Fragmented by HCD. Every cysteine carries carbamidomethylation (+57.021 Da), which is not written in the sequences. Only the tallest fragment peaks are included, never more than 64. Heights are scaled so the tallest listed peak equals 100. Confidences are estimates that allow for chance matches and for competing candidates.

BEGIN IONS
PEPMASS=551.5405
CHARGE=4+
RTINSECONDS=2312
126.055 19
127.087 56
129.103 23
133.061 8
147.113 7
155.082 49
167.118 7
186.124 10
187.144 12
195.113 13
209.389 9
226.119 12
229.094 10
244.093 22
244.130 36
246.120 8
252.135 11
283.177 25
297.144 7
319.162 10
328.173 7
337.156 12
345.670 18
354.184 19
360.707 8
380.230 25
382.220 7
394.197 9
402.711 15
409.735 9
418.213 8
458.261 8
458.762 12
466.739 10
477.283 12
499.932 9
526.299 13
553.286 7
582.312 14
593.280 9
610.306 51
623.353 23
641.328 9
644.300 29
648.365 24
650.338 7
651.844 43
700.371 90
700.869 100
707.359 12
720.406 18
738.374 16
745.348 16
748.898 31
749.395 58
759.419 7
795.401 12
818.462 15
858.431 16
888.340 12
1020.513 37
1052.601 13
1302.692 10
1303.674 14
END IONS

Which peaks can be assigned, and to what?
y1 +K	147.11
y3 +GD	319.16
y6 +PPQ	641.33
y7 +P	738.37
y8 +G	795.40
y10 +PQ	1020.51
y13 +PGK	1302.69
y13++	651.84
y14++ +P	700.37
y15++ +P	748.90
b3 +GNR	328.17
b5 +PQ	553.29
b6 +G	610.31
b7 +P	707.36
b7++	354.18
b8++ +P	402.71
y1-H2O	129.10
y2-H2O	244.13
b6-NH3	593.28
b6-NH3++	297.14
b7-NH3++	345.67
b8-NH3++	394.20
a6	582.31
int. GPP	252.14
int. PGK	283.18
int. PPGK	380.23
int. RPQ	382.22
int. PPPGK	477.28
y14++ M+1	700.87

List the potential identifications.
GNRPQGPPPPGKPQGPPPQGDK (firm, 99%)

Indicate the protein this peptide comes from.
Basic salivary proline-rich protein 1 (PRB1, P04280), residues 248 to 269.

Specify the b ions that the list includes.
b3, b5, b6, b7 and b8.